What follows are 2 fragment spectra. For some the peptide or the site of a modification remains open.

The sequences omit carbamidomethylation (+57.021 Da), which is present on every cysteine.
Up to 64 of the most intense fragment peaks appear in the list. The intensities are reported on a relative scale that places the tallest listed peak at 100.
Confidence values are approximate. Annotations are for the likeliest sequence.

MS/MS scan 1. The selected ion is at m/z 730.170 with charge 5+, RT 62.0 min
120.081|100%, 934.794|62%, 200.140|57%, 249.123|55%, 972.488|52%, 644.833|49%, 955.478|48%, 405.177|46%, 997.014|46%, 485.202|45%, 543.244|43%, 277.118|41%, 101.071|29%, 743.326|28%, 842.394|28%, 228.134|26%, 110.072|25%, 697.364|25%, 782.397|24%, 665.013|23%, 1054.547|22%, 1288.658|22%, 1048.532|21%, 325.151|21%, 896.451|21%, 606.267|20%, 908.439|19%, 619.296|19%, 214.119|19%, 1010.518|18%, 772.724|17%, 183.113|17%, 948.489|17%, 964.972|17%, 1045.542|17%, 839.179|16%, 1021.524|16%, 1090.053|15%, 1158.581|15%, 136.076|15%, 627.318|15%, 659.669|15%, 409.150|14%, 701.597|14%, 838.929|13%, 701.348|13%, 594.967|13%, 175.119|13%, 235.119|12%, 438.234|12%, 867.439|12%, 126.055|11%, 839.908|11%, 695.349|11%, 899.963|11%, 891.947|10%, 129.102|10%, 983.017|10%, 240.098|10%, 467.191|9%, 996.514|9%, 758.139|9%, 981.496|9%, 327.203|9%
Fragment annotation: imm. F = 120.081; y24^3 = 934.794; int QV-CO = 200.140; a2 = 249.123; y25^3 = 972.488; y11^2 = 644.833; y8 = 955.478; b3 = 405.177; b2 = 277.118; imm. Q = 101.071; y6 = 743.326; y7 = 842.394; int QV = 228.134; imm. H = 110.072; y13^2 = 782.397; y9 = 1054.547; y11 = 1288.658; y23^3 = 896.451; y5 = 606.267; y15^2 = 908.439; int VN = 214.119; y19^3 = 772.724; y16^2 = 964.972; y17^2 = 1021.524; y18^2 = 1090.053; y19^2 = 1158.581; y1 = 175.119; int PH = 235.119; y22^3 = 867.439; y14^2 = 839.908; int VNL = 327.203
First choice: FEQVNLLDSNAVHHIIHDFQPHVIVHCAAER picked at isotope +1 (confidence 0.65); else FEQVNLLDSN[+0.9840]AVHHIIHDFQPHVIVHCAAER (confidence 0.10); else FEQVN[+0.9840]LLDSNAVHHIIHDFQPHVIVHCAAER (confidence 0.10)
Precursor neutral mass: 3645.814 Da (M+1 peak)

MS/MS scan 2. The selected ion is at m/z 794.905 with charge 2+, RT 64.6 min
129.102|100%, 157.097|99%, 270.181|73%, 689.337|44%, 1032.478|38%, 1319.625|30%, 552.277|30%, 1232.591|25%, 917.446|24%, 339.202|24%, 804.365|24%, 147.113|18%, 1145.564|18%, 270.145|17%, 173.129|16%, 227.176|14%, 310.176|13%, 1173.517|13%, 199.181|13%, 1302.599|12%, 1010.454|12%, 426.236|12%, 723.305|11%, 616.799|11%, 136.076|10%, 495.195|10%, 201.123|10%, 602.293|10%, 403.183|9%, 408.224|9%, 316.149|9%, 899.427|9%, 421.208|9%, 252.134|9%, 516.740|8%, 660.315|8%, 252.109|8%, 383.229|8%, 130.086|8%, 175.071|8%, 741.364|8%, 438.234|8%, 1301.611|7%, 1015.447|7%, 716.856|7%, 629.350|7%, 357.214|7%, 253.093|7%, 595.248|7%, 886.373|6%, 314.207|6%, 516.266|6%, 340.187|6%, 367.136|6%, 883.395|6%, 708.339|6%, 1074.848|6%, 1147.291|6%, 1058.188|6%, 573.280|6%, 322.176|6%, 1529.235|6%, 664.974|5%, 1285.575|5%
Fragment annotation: a1 = 129.102; b1 = 157.097; b2 = 270.181; y5 = 689.337; y8 = 1032.478; y11 = 1319.625; y4 = 552.277; y10 = 1232.591; y7 = 917.446; b3-H2O = 339.202; y6 = 804.365; y1 = 147.113; y9 = 1145.564; int LS-CO = 173.129; y2 = 310.176; y11-NH3 = 1302.599; b4-H2O = 426.236; y10^2 = 616.799; imm. Y = 136.076; int DHNQ = 495.195; int LS = 201.123; int SSLD = 403.183; int SLD = 316.149; y3-NH3 = 421.208; y8^2 = 516.740; y11^2 = 660.315; int HN = 252.109; y1-NH3 = 130.086; int SS = 175.071; y3 = 438.234; y11-H2O = 1301.611; y8-NH3 = 1015.447; y12^2 = 716.856; b3 = 357.214; int DH = 253.093; int DHN = 367.136; y12-NH3^2 = 708.339; y9^2 = 573.280
First choice: [+43.0058]-LLSSLDIDHNQYK (confidence 0.99)
Modifications: carbamylation on the N-terminus
Precursor neutral mass: 1587.795 Da
Order not shown by the fragments: none

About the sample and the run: Taxon: Homo sapiens. Digestion was done with trypsin. The data were collected using HCD fragmentation.